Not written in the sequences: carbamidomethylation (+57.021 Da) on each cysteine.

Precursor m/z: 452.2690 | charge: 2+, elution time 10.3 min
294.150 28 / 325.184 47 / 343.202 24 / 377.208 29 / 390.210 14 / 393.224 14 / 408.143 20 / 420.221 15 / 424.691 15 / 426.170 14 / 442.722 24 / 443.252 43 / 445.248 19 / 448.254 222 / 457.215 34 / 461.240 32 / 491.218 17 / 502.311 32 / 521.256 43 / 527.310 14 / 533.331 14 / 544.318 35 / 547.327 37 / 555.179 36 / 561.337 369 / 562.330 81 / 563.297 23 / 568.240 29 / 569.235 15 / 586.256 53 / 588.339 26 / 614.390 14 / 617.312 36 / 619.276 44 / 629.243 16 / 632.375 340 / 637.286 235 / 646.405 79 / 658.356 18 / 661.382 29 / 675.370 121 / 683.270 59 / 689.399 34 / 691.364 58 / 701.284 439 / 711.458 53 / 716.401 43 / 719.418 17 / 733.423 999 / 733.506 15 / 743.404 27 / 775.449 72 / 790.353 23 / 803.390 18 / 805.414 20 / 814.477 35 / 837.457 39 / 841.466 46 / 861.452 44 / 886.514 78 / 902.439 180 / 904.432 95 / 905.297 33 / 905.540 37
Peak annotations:
- 448.254: y4
- 561.337: y5 +I
- 632.375: y6 +A
- 733.423: y7 +T
- 343.202: b4
- 544.318: y5-NH3
- 716.401: y7-NH3
- 814.477: y8-H2O
- 325.184: b4-H2O
Suggested sequence: AVTAIATTR
ID confidence: 99%
Precursor mass error: +5.4 ppm
Share of listed intensity explained: 44%
Measured neutral mass: 902.523 Da
Order taken from the database: A1-V2, A6-R9

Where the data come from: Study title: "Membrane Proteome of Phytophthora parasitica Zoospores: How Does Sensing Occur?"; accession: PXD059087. The sample analysed here came from Phytophthora nicotianae. The proteins had been digested by trypsin. The instrument was timsTOF Pro.